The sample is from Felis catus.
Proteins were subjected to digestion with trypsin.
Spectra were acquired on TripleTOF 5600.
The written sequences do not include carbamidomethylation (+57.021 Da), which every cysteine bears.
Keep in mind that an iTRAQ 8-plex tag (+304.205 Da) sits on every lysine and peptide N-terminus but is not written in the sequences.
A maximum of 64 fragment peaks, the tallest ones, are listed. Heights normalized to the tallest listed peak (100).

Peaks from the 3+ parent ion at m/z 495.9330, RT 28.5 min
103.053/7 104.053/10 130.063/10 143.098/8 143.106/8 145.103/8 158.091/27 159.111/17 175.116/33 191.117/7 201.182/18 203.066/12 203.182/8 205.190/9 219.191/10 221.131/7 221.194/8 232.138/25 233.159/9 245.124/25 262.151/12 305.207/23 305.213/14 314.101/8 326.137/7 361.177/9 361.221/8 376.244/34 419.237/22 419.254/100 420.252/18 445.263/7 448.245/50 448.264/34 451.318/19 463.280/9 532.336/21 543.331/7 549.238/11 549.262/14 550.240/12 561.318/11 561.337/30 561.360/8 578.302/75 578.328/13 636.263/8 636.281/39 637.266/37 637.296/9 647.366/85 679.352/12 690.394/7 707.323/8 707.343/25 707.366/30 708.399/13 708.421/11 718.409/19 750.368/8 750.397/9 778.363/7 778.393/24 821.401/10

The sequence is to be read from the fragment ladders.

Precursor m/z 495.9330, charge 3+, neutral mass 1484.777 Da.

y ladder from the C-terminus, baseline water + proton = 19.018:
y1 175.116: +156.098 = R
y2 262.151: +87.035 = S
y3 361.221: +99.070 = V
y4 448.245: +87.024 = S
y5 561.337: +113.092 = L/I
y6 708.399: +147.062 = F
Last y ion to whole peptide (MH+): 777.39 = an unread stretch

b ladder, starting at 1.007 for a proton, read from the N-terminus:
b1 376.244: +375.237 = A with the terminal +304.21
b2 463.280: +87.036 = S
b3 578.302: +115.022 = D
b4 707.343: +129.041 = E
b5 778.393: +71.050 = A

The matched sequence, ASDEAFLSVSR, has a theoretical mass of 1484.778 Da. These steps cannot tell L from I.

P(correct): 99%
Marked peaks:
175.12: y1
262.15: y2
361.22: y3
448.25: y4
561.34: y5
708.40: y6
376.24: b1
463.28: b2
578.30: b3
707.34: b4
778.39: b5
158.09: y1-17
245.12: y2-17
543.33: y5-18
690.39: y6-18
445.26: b2-18
679.35: a4